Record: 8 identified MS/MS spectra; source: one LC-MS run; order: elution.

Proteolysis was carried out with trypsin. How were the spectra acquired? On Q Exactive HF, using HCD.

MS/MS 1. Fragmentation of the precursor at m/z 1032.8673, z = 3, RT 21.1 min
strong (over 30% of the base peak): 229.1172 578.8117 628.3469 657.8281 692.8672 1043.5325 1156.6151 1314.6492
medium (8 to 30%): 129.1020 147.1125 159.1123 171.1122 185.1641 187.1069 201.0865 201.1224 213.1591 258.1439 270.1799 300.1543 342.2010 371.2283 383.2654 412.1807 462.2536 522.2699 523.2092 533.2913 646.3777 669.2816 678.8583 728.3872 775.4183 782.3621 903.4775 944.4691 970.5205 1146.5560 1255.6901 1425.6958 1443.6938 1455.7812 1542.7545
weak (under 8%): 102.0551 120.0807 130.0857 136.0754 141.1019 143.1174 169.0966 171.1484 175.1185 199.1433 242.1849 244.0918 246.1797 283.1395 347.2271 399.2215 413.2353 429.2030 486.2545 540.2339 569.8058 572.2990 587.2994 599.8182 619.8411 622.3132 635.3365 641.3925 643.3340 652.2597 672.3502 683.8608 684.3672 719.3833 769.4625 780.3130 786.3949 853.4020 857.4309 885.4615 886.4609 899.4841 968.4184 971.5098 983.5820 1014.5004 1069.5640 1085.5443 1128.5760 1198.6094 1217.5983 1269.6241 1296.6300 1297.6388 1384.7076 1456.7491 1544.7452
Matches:
1. SVALDTNKDVLVEAVVEPANEQEIADTVK (confidence 99%)
Elemental formula: C133H222N34O50
Monoisotopic mass: 3095.5874 Da
Measured neutral mass: 3095.580 Da
Peak annotations: [(1314.6492, "y_12"), (1156.6151, "b_11"), (628.3469, "b_12++"), (657.8281, "y_12++"), (1043.5325, "b_10"), (692.8672, "b_13++"), (578.8117, "b_11++"), (229.1172, "int(LD)"), (728.3872, "b_14++"), (187.1069, "b_2"), (258.1439, "b_3"), (300.1543, "int(ALD)"), (1443.6938, "y_13"), (159.1123, "a_2"), (1542.7545, "y_14"), (533.2913, "y_5"), (129.1020, "y_1-H2O"), (213.1591, "int(VL)"), (522.2699, "b_10++"), (147.1125, "y_1"), (1255.6901, "b_12"), (669.2816, "int(PANEQE)"), (944.4691, "b_9"), (270.1799, "int(AVV)"), (371.2283, "b_4"), (646.3777, "y_6"), (1146.5560, "y_10"), (1425.6958, "y_13-H2O"), (412.1807, "int(EPAN)"), (775.4183, "y_7"), (201.1224, "int(TV)"), (903.4775, "y_8"), (462.2536, "y_4"), (185.1641, "int(VL-CO)"), (342.2010, "int(LVE)"), (201.0865, "int(EA)"), (171.1122, "int(VA)"), (283.1395, "int(PAN)"), (169.0966, "b_2-H2O"), (1297.6388, "y_12-H2O 13C"), (1217.5983, "y_11"), (347.2271, "y_3"), (102.0551, "E immonium"), (1014.5004, "y_9-H2O"), (130.0857, "y_1-NH3"), (399.2215, "int(VALD)"), (199.1433, "int(VV)"), (143.1174, "int(VA-CO)"), (171.1484, "int(VV-CO)"), (569.8058, "b_11-H2O++"), (486.2545, "b_5"), (719.3833, "b_14-H2O++"), (246.1797, "y_2"), (413.2353, "int(LVEA)"), (885.4615, "y_8-H2O"), (684.3672, "b_13-H2O++ 13C"), (1296.6300, "y_12-H2O"), (244.0918, "int(NE)"), (683.8608, "b_13-H2O++"), (587.2994, "b_6")]

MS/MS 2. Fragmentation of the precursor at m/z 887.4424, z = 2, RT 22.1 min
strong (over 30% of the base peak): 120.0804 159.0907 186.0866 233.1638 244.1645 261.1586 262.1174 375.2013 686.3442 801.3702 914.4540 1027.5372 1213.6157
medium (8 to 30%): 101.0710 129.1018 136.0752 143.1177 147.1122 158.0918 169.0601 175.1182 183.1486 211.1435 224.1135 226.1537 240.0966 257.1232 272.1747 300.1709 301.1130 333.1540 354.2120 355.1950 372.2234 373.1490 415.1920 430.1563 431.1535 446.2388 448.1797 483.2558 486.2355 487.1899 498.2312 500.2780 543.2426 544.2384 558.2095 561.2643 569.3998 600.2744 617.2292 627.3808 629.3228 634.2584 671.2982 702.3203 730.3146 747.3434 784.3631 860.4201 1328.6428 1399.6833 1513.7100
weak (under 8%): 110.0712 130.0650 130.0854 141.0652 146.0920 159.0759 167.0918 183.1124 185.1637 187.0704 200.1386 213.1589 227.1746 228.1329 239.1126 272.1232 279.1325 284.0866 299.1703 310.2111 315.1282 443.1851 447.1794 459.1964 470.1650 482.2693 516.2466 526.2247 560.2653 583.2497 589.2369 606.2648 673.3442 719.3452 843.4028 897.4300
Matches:
1. IFNADWIIDGEQQPK (confidence 99%)
Elemental formula: C81H120N20O25
Monoisotopic mass: 1772.8733 Da
Measured neutral mass: 1772.870 Da
Peak annotations: [(914.4540, "y_8"), (233.1638, "a_2"), (120.0804, "F immonium"), (1027.5372, "y_9"), (686.3442, "y_6"), (244.1645, "y_2"), (261.1586, "b_2"), (801.3702, "y_7"), (186.0866, "int(NA)"), (375.2013, "b_3"), (1213.6157, "y_10"), (262.1174, "int(FN)"), (159.0907, "W immonium"), (301.1130, "int(NAD)"), (129.1018, "y_1-H2O"), (448.1797, "int(FNAD)"), (1328.6428, "y_11"), (355.1950, "y_3-NH3"), (747.3434, "b_6"), (257.1232, "int(QQ)"), (500.2780, "y_4"), (147.1122, "y_1"), (354.2120, "y_3-H2O"), (158.0918, "int(NA-CO)"), (561.2643, "b_5"), (487.1899, "int(NADW)"), (730.3146, "b_6-NH3"), (333.1540, "int(FNA)"), (226.1537, "y_2-H2O"), (430.1563, "int(DGEQ)"), (272.1747, "int(WI-CO)"), (1399.6833, "y_12"), (101.0710, "Q immonium"), (1513.7100, "y_13"), (544.2384, "b_5-NH3"), (373.1490, "int(ADW)"), (372.2234, "y_3"), (483.2558, "y_4-NH3"), (300.1709, "int(WI)"), (860.4201, "b_7"), (446.2388, "b_4"), (486.2355, "int(ADWI)"), (629.3228, "y_5"), (315.1282, "int(GEQ)"), (130.0854, "y_1-NH3"), (719.3452, "a_6"), (482.2693, "y_4-H2O"), (897.4300, "y_8-NH3"), (443.1851, "int(GEQQ)"), (227.1746, "int(II)"), (159.0759, "int(AD-CO)"), (843.4028, "b_7-NH3"), (187.0704, "int(AD)")]

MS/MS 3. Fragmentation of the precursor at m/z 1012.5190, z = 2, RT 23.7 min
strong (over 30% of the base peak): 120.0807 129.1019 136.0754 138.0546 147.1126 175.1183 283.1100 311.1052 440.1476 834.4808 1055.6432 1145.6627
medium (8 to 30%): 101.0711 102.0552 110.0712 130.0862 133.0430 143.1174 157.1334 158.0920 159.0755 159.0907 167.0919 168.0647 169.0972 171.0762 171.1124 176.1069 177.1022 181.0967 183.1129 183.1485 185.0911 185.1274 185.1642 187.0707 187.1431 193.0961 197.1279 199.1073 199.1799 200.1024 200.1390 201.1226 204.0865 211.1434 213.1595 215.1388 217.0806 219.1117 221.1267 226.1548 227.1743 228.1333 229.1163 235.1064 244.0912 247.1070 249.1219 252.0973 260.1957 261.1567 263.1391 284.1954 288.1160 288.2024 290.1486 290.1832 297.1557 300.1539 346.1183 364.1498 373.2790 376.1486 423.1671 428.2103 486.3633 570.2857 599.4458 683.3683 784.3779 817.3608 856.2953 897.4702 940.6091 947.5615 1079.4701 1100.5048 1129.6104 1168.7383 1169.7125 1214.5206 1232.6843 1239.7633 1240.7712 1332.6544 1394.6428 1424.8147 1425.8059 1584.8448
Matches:
1. M[Oxidation]YEC[Carbamidomethyl]GQAIDGGAGVLLLIK (confidence 90%)
Elemental formula: C88H146N22O28S2
Monoisotopic mass: 2023.0118 Da
Measured neutral mass: 2023.023 Da
Peak annotations: [(136.0754, "Y immonium"), (311.1052, "b_2"), (129.1019, "y_1-H2O"), (440.1476, "b_3"), (147.1126, "y_1"), (1055.6432, "y_11"), (283.1100, "a_2"), (1168.7383, "y_12"), (940.6091, "y_10"), (376.1486, "b_3-CH4SO"), (130.0862, "y_1-NH3"), (260.1957, "y_2"), (346.1183, "int(C[Carbamidomethyl]GQ)"), (486.3633, "y_4"), (247.1070, "b_2-CH4SO"), (599.4458, "y_5"), (373.2790, "y_3"), (102.0552, "E immonium"), (228.1333, "int(AGV)"), (1240.7712, "y_13 13C"), (101.0711, "Q immonium"), (1239.7633, "y_13"), (428.2103, "int(QAID)"), (133.0430, "C(cam) immonium"), (300.1539, "int(AID)"), (856.2953, "b_7")]
Apparently also in the isolation window: FTDAAGQTHEGVITSGSFSPTLGFSIALAR [z=3] - y_1 175.1183, b_2 249.1219, b_3 364.1498, y_8 834.4808, y_9 947.5615, y_11 1145.6627

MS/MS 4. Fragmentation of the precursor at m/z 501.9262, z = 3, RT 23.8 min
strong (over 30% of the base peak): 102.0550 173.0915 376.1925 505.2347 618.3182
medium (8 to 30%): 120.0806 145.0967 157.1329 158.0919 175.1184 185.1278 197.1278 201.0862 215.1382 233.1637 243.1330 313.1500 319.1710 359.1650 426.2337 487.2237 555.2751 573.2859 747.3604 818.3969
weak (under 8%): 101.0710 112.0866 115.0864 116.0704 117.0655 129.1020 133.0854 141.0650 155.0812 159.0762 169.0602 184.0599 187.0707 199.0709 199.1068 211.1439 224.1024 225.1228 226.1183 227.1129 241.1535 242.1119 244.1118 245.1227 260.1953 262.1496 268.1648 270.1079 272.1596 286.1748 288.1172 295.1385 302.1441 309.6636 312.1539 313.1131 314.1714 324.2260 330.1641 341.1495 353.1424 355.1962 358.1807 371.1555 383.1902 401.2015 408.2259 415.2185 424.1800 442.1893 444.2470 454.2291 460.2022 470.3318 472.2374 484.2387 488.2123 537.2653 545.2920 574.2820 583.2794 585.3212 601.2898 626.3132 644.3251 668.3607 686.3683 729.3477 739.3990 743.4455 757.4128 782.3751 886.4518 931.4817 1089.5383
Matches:
1. TALESAIAELEGGSR (confidence 99%)
Elemental formula: C62H106N18O25
Monoisotopic mass: 1502.7577 Da
Measured neutral mass: 1502.757 Da
Peak annotations: [(376.1925, "y_4"), (505.2347, "y_5"), (102.0550, "E immonium"), (618.3182, "y_6"), (173.0915, "b_2"), (145.0967, "a_2"), (818.3969, "y_8"), (201.0862, "int(AE)"), (747.3604, "y_7"), (175.1184, "y_1"), (243.1330, "int(LE)"), (215.1382, "int(LE-CO)"), (573.2859, "b_6"), (555.2751, "b_6-H2O"), (487.2237, "y_5-H2O"), (319.1710, "y_3"), (185.1278, "int(AL)"), (158.0919, "y_1-NH3"), (359.1650, "y_4-NH3"), (157.1329, "int(AL-CO)"), (686.3683, "b_7"), (314.1714, "int(ALE)"), (729.3477, "y_7-H2O"), (286.1748, "b_3"), (112.0866, "R-NH3 immonium"), (415.2185, "b_4"), (225.1228, "int(LE-H2O)"), (169.0602, "int(EG-H2O)"), (262.1496, "y_2"), (488.2123, "y_5-NH3"), (401.2015, "int(ALES)"), (302.1441, "y_3-NH3"), (739.3990, "b_8-H2O"), (245.1227, "y_2-NH3"), (270.1079, "int(ESA-H2O)"), (668.3607, "b_7-H2O"), (757.4128, "b_8"), (484.2387, "b_5-H2O"), (931.4817, "y_9"), (155.0812, "b_2-H2O"), (268.1648, "b_3-H2O"), (288.1172, "int(ESA)"), (141.0650, "int(SA-H2O)"), (330.1641, "int(LES)"), (312.1539, "int(LES-H2O)"), (309.6636, "y_6++"), (159.0762, "int(SA)"), (358.1807, "y_4-H2O"), (272.1596, "int(SAI)"), (601.2898, "y_6-NH3"), (187.0707, "int(EG)"), (545.2920, "a_6"), (886.4518, "b_9")]

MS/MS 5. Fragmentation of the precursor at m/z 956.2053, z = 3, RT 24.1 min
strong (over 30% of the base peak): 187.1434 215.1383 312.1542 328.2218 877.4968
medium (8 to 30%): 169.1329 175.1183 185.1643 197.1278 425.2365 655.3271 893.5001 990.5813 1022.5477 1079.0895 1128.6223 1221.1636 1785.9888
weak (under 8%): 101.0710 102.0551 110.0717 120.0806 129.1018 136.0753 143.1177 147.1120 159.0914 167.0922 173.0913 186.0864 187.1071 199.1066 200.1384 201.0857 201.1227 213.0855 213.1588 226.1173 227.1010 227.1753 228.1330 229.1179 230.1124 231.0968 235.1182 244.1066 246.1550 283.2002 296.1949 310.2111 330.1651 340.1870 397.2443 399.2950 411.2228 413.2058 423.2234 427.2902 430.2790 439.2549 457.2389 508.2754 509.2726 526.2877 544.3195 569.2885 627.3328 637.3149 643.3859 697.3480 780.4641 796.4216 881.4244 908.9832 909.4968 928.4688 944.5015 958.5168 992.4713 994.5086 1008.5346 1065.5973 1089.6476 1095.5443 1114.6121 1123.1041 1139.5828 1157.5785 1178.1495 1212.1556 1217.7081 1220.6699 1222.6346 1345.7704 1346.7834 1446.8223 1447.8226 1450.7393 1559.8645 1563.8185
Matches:
1. TILVPVDITEPELTQQVIPHVNALAR (confidence 99%)
Elemental formula: C129H216N34O39
Monoisotopic mass: 2865.5964 Da
Measured neutral mass: 2865.594 Da
Peak annotations: [(215.1383, "b_2"), (328.2218, "b_3"), (877.4968, "y_8"), (187.1434, "a_2"), (312.1542, "int(PVD)"), (1221.1636, "y_22++ 13C"), (990.5813, "y_9"), (197.1278, "b_2-H2O"), (893.5001, "y_16++"), (655.3271, "int(PVDITE)"), (185.1643, "int(LV-CO)"), (1785.9888, "y_16"), (425.2365, "int(PVDI)"), (175.1183, "y_1"), (544.3195, "y_5"), (1220.6699, "y_22++"), (427.2902, "b_4"), (101.0710, "Q immonium"), (399.2950, "a_4"), (1089.6476, "y_10"), (1447.8226, "y_13 13C"), (213.1588, "int(LV)"), (227.1010, "int(EP)"), (526.2877, "int(PVDIT)"), (1217.7081, "y_11"), (439.2549, "y_8++"), (1008.5346, "y_18++"), (296.1949, "int(VPV)"), (1446.8223, "y_13"), (201.1227, "int(DI-CO)"), (340.1870, "int(PEL)"), (697.3480, "int(PELTQQ)"), (569.2885, "int(PELTQ)"), (643.3859, "y_6"), (1346.7834, "y_12 13C"), (246.1550, "y_2"), (1345.7704, "y_12"), (213.0855, "int(TE-H2O)"), (110.0717, "H immonium"), (1212.1556, "y_22-NH3++"), (430.2790, "y_4"), (199.1066, "int(EP-CO)"), (227.1753, "int(IL)"), (310.2111, "b_3-H2O"), (230.1124, "int(TQ)"), (457.2389, "int(TQQV)"), (186.0864, "int(NA)"), (102.0551, "E immonium"), (200.1384, "int(QV-CO)"), (228.1330, "int(QV)"), (229.1179, "int(DI)"), (411.2228, "int(VPVD)"), (231.0968, "int(TE)"), (235.1182, "int(PH)"), (330.1651, "int(DIT)")]

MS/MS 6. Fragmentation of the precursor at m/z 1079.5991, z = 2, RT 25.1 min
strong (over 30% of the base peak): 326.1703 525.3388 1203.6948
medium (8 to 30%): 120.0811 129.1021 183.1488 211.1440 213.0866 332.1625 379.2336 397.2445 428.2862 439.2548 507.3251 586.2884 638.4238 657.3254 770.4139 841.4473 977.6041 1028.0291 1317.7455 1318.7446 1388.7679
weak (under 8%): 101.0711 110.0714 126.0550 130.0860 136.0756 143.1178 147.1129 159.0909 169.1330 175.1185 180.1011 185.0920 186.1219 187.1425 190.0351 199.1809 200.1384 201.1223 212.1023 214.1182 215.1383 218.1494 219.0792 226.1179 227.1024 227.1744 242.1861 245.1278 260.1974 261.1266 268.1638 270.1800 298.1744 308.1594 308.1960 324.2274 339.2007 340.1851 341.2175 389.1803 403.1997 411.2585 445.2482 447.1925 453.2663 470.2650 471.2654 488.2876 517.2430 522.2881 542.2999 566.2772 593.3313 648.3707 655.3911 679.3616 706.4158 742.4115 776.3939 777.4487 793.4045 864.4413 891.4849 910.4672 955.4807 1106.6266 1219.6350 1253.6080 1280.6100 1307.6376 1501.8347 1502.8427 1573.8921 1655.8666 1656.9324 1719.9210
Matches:
1. DPLIM[Oxidation]ALANPEPEILPPLAK (confidence 90%)
Elemental formula: C99H164N22O29S
Monoisotopic mass: 2157.1755 Da
Measured neutral mass: 2157.184 Da
Peak annotations: [(525.3388, "y_5"), (326.1703, "b_3"), (1203.6948, "y_11"), (657.3254, "b_6"), (977.6041, "y_9"), (770.4139, "b_7"), (841.4473, "b_8"), (129.1021, "y_1-H2O"), (439.2548, "b_4"), (586.2884, "b_5"), (332.1625, "int(IM[Oxidation]A)"), (1318.7446, "y_12 13C"), (1388.7679, "y_13"), (213.0866, "b_2"), (428.2862, "y_4"), (211.1440, "int(PL)"), (1317.7455, "y_12"), (379.2336, "int(PPLA)"), (638.4238, "y_6"), (183.1488, "int(PL-CO)"), (227.1024, "int(PE)"), (471.2654, "int(PLIM[Oxidation])"), (147.1129, "y_1"), (261.1266, "int(IM[Oxidation])"), (955.4807, "b_9"), (340.1851, "int(PEI)"), (308.1594, "b_3-H2O"), (679.3616, "int(PEPEIL)"), (308.1960, "int(LPP)"), (453.2663, "int(PEIL)"), (219.0792, "int(M[Oxidation]A)"), (403.1997, "int(M[Oxidation]ALA)"), (593.3313, "b_6-CH4SO"), (218.1494, "y_2"), (777.4487, "b_8-CH4SO"), (324.2274, "int(PLI)"), (185.0920, "a_2"), (542.2999, "int(PLIM[Oxidation]A)"), (200.1384, "y_2-H2O"), (212.1023, "int(NP)"), (411.2585, "y_4-NH3"), (199.1809, "int(LI-CO)"), (130.0860, "y_1-NH3"), (742.4115, "a_7"), (706.4158, "b_7-CH4SO"), (445.2482, "int(LIM[Oxidation]A)"), (1719.9210, "y_16"), (201.1223, "y_2-NH3"), (566.2772, "int(PEPEI)"), (298.1744, "a_3"), (227.1744, "int(LI)"), (522.2881, "b_5-CH4SO")]

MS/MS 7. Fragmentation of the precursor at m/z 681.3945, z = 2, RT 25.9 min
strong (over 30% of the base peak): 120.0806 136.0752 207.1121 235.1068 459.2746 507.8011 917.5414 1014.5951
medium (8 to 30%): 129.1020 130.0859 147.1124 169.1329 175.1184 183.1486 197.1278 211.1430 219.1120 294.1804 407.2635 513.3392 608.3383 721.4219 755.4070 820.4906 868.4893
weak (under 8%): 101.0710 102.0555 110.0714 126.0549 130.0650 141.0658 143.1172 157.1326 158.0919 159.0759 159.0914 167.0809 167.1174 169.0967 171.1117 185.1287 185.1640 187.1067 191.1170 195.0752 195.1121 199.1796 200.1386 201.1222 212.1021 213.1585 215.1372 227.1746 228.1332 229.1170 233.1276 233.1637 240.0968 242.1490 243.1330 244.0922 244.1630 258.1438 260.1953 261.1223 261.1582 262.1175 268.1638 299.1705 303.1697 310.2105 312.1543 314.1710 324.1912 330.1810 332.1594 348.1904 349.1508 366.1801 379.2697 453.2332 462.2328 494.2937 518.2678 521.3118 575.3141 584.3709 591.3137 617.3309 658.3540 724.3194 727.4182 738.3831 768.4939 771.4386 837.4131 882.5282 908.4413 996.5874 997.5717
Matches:
1. YALPPVISNFIK (confidence 99%)
Elemental formula: C67H104N14O16
Monoisotopic mass: 1360.7755 Da
Measured neutral mass: 1360.774 Da
Peak annotations: [(507.8011, "y_9++"), (235.1068, "b_2"), (1014.5951, "y_9"), (207.1121, "a_2"), (136.0752, "Y immonium"), (120.0806, "F immonium"), (917.5414, "y_8"), (459.2746, "y_8++"), (147.1124, "y_1"), (608.3383, "y_5"), (721.4219, "y_6"), (197.1278, "int(PV)"), (169.1329, "int(PV-CO)"), (129.1020, "y_1-H2O"), (130.0859, "y_1-NH3"), (407.2635, "y_3"), (183.1486, "int(LP-CO)"), (820.4906, "y_7"), (294.1804, "int(PPV)"), (211.1430, "int(LP)"), (260.1953, "y_2"), (195.1121, "int(PP)"), (348.1904, "b_3"), (201.1222, "int(IS)"), (658.3540, "int(PVISNF)"), (157.1326, "int(AL-CO)"), (349.1508, "int(SNF)"), (521.3118, "y_4"), (997.5717, "y_9-NH3"), (167.1174, "int(PP-CO)"), (185.1287, "int(AL)"), (591.3137, "y_5-NH3"), (213.1585, "int(VI)"), (233.1637, "int(FI-CO)"), (462.2328, "int(ISNF)"), (330.1810, "b_3-H2O"), (261.1582, "int(FI)"), (310.2105, "int(PVI)"), (185.1640, "int(VI-CO)"), (262.1175, "int(NF)"), (996.5874, "y_9-H2O"), (494.2937, "int(PPVIS)")]

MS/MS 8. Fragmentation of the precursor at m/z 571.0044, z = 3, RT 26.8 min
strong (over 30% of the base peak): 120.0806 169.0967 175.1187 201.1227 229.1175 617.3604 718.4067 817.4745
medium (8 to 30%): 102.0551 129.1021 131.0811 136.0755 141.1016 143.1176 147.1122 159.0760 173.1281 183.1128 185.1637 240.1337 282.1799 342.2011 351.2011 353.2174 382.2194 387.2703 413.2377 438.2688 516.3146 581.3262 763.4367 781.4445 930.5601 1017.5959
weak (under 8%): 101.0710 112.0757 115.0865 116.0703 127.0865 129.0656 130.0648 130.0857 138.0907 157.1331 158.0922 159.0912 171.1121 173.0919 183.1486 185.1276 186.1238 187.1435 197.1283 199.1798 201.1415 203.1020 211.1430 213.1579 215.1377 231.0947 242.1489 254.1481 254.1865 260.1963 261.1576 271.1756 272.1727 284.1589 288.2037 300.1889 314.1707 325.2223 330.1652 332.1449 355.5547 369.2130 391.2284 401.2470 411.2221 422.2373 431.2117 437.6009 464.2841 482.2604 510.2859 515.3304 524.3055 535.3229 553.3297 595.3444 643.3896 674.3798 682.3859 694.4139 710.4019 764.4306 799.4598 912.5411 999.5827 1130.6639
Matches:
1. VEIAPALSLVTTEVLR (confidence 99%)
Elemental formula: C77H135N19O24
Monoisotopic mass: 1709.9927 Da
Measured neutral mass: 1709.991 Da
Peak annotations: [(718.4067, "y_6"), (229.1175, "b_2"), (201.1227, "a_2"), (817.4745, "y_7"), (175.1187, "y_1"), (169.0967, "int(AP)"), (617.3604, "y_5"), (516.3146, "y_4"), (282.1799, "int(IAP)"), (342.2011, "b_3"), (387.2703, "y_3"), (1017.5959, "y_9"), (102.0551, "E immonium"), (763.4367, "b_8-H2O"), (141.1016, "int(AP-CO)"), (581.3262, "b_6"), (413.2377, "b_4"), (930.5601, "y_8"), (185.1637, "int(LV-CO)"), (353.2174, "int(IAPA)"), (240.1337, "int(APA)"), (781.4445, "b_8"), (288.2037, "y_2"), (369.2130, "int(PALS)"), (213.1579, "int(LV)"), (271.1756, "y_2-NH3"), (158.0922, "y_1-NH3"), (157.1331, "int(IA-CO)"), (185.1276, "int(IA)"), (799.4598, "y_7-H2O"), (411.2221, "int(EIAP)"), (553.3297, "a_6"), (330.1652, "int(TEV)"), (694.4139, "b_7"), (431.2117, "int(VTTE)"), (314.1707, "int(EIA)"), (510.2859, "b_5"), (999.5827, "y_9-H2O"), (203.1020, "int(TT)"), (912.5411, "y_8-H2O"), (231.0947, "int(TE)"), (300.1889, "int(SLV)"), (332.1449, "int(TTE)")]